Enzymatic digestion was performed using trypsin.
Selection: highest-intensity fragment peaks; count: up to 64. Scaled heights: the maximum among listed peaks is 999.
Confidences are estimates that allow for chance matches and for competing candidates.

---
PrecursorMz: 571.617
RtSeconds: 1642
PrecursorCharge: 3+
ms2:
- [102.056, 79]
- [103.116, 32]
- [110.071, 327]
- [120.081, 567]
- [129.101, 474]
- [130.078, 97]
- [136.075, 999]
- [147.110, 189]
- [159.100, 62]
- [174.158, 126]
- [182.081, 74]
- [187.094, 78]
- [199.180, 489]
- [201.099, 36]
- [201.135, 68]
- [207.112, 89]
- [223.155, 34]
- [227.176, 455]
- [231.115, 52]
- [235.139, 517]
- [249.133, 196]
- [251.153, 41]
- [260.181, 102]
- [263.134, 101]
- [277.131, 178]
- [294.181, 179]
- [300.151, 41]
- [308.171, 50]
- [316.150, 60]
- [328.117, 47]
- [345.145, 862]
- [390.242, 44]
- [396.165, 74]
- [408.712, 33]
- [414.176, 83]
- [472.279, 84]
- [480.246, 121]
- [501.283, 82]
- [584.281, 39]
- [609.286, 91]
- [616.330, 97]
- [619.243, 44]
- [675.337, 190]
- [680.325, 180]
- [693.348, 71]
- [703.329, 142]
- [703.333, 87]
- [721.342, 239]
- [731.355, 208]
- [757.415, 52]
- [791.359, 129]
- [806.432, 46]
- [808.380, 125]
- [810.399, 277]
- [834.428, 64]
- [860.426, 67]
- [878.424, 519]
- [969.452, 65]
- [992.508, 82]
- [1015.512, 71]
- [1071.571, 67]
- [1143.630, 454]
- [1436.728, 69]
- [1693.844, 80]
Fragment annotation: y1+ +K 147.110 | y2+ +F 294.181 | y4+ +GE 480.246 | y5+ +E 609.286 | y6+ +A 680.325 | y7+ +Q 808.380 | y9+ +LA 992.508 | y13+ 1436.728 | b3+ +EFH 414.176 | b5+ +LG 584.281 | b6+ +H 721.342 | b7+ +L 834.428 | y1-H2O+ 129.101 | y7-NH3+ 791.359 | b3-H2O+ 396.165 | b6-H2O+ 703.333 | b7-H2O++ 408.712 | b9-H2O+ 1015.512 | a1+ 102.056 | a6+ 693.348 | a7+ 806.432 | int. HLG 308.171 | H immonium 110.071 | F immonium 120.081
Candidates, best first:
1. EFHLGHLAQAEGEFK (0.99)
Modifications: none
Formula: C78H113N21O23
Theoretical neutral mass: 1711.8318 Da
Intensity explained: 32%
Neutral mass: 1711.829 Da
Stretches of unproven order: E1-F2, L4-G5, G12-E13